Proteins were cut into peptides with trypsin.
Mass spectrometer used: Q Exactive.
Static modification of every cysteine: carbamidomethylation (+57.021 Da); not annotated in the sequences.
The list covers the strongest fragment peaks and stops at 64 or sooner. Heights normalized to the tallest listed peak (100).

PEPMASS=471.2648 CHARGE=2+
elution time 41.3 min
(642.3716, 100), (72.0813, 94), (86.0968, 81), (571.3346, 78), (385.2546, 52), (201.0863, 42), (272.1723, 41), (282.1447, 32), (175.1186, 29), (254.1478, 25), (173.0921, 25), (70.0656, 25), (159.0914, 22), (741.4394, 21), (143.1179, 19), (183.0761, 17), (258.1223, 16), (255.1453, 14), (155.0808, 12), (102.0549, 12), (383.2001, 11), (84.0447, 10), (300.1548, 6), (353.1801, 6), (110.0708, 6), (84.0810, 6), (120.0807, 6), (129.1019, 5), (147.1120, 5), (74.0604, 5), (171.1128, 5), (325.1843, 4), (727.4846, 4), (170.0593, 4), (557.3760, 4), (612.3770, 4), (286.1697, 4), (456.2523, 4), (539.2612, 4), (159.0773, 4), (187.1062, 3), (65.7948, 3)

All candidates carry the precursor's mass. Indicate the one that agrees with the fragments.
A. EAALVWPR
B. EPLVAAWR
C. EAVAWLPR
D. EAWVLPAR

C
For the b and y ions, the match counts are 4 for A, 1 for B, 9 for C and 3 for D.

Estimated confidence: confident
Peak identities: 70.0656 is immonium P, 72.0813 is immonium V, 84.0447 is immonium E-H2O, 86.0968 is immonium L/I, 102.0549 is a1+, 143.1179 is internal AV-CO, 159.0914 is immonium W, 171.1128 is internal AV, 173.0921 is a2+, 175.1186 is y1+, 183.0761 is b2-H2O+, 201.0863 is b2+, 255.1453 is y2-NH3+, 258.1223 is internal AW, 272.1723 is y2+, 282.1447 is b3-H2O+, 286.1697 is y4++, 300.1548 is b3+, 353.1801 is b4-H2O+, 385.2546 is y3+, 539.2612 is b5-H2O+, 571.3346 is y4+, 642.3716 is y5+, 741.4394 is y6+